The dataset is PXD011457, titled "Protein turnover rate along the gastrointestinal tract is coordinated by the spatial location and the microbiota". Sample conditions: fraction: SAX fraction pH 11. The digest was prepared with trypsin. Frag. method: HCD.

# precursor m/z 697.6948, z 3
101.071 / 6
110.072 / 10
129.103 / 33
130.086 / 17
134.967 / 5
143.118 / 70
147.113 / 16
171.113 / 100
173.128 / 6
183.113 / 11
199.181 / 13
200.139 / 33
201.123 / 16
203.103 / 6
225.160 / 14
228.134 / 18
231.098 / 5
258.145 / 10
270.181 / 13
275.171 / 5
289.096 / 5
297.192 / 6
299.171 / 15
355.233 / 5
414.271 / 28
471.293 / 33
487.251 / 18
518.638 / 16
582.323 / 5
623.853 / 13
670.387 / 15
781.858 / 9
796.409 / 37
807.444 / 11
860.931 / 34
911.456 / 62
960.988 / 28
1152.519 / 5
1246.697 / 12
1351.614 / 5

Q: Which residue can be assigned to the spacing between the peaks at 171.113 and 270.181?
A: The spacing of 99.068 matches valine (V), whose residue mass is 99.068.

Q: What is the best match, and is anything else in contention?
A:
#1 VAVTEGC[+57.0215]QPSRVHAQGPGLK - 99%

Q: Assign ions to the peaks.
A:
| m/z | ion |
|---|---|
| 147.113 | y1 |
| 414.271 | y4 |
| 471.293 | y5 |
| 670.387 | y7 |
| 807.444 | y8 |
| 1246.697 | y12 |
| 623.853 | y12²⁺ |
| 796.409 | y15²⁺ |
| 860.931 | y16²⁺ |
| 911.456 | y17²⁺ |
| 960.988 | y18²⁺ |
| 171.113 | b2 |
| 270.181 | b3 |
| 129.103 | y1-H2O |
| 130.086 | y1-NH3 |
| 582.323 | y6-NH3 |
| 143.118 | a2 |
| 173.128 | VT-CO internal |
| 183.113 | VT-H2O internal |
| 201.123 | VT internal |
| 203.103 | TE-CO internal |
| 231.098 | TE internal |
| 289.096 | C[+57.0215]Q internal |
| 101.071 | imm. Q |
| 110.072 | imm. H |

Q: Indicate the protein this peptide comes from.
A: Filamin-B (Flnb, Q80X90), residues 1320 to 1339.

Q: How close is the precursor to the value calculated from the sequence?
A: From the calculated m/z, 697.6970, an error of -3.1 ppm follows.

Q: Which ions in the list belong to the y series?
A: y1, y4, y5, y7, y8, y12, y15, y16, y17 and y18.